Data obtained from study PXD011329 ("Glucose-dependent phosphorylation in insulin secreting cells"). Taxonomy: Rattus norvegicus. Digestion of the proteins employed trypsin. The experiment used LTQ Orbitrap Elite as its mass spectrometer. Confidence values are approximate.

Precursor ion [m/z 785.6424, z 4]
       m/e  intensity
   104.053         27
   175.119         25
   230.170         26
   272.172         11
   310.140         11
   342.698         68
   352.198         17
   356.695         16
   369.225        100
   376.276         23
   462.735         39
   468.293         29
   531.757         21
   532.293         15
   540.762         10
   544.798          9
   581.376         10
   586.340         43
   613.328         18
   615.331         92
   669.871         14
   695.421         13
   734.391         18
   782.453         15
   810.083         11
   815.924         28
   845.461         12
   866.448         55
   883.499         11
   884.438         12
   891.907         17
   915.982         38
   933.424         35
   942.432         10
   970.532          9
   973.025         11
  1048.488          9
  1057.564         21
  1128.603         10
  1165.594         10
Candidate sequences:
  [+229.1629]-STGGT[+79.9663]PPDSSLVTYELHSRPEQDK[+229.1629] - strong
Modifications: a TMT 6/10/11-plex tag on the N-terminus, phosphorylation on T5 and a TMT 6/10/11-plex tag on K24
Error: +4.1 ppm
Bond coverage: 11 of 23
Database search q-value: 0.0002
Source protein: Dynactin subunit 2 (Dctn2, Q6AYH5)
Peak identities: 230.170 = tag ion; 310.140 = internal PPD; 376.276 = y1+; 532.293 = b4+; 544.798 = y7++; 613.328 = y8++; 615.331 = b5-H3PO4+; 669.871 = y9++; 734.391 = y10++; 815.924 = y11++; 845.461 = y5+; 866.448 = y12++; 915.982 = y13++; 1165.594 = y18++